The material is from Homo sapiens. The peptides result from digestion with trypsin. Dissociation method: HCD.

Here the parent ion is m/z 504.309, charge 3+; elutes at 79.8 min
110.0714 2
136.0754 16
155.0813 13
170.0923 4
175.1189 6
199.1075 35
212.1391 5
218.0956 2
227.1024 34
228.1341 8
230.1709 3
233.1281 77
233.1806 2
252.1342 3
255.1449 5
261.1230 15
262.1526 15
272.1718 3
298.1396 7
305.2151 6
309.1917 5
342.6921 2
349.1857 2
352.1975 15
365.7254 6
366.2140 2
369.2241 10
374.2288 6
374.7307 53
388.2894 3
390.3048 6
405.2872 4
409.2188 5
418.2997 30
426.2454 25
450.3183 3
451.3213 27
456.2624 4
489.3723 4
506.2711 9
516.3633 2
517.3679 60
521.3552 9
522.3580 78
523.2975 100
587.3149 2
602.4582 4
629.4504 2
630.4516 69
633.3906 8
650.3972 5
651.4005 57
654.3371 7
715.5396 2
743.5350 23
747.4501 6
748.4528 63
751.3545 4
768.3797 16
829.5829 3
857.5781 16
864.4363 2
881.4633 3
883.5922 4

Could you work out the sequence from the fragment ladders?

The precursor m/z of 504.309 at charge 3+ translates to a neutral mass of 1509.905 Da.

y-ion ladder, read starting at the C-terminus, from H2O plus a proton (19.018):
y1 175.1189: +156.1011 = R
y2 272.1718: +97.0529 = P
y3 369.2241: +97.0523 = P
y4 426.2454: +57.0213 = G
y5 523.2975: +97.0521 = P
y6 654.3371: +131.0396 = M
y7 768.3797: +114.0426 = N
y8 881.4633: +113.0836 = L/I
Last y ion to whole peptide (MH+): 629.45 = unidentified residues

b ions, from the N-terminus, starting at a proton (1.007):
b1 418.2997: +417.2924 = L/I with the terminal +304.21
b2 517.3679: +99.0682 = V
b3 630.4516: +113.0837 = L/I
b4 743.5350: +113.0834 = L/I
b5 857.5781: +114.0431 = N

The peptide in the match is [TMTpro]-LVLLNMPGPPR, at 1509.903 Da by calculation. Note that the steps do not separate L from I.

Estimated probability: 0.99
Fragment matches:
ion	m/z
y5	523.2975
b3	630.4516
b2	517.3679
b1	418.2997
y4	426.2454
b4	743.5350
b5	857.5781
y7	768.3797
y3-NH3	352.1975
y5 2+	262.1526
int(PG)	155.0813
y3	369.2241
y5-NH3	506.2711
int(LN)	228.1341
y6	654.3371
intact tag	305.2151
a1	390.3048
y1	175.1189
y4-NH3	409.2188
y2-NH3	255.1449
a3	602.4582
a2	489.3723
y7-NH3	751.3545
a5	829.5829
int(PGP)	252.1342
y8	881.4633
y2	272.1718
y8-NH3	864.4363
a4	715.5396
int(PGPP)	349.1857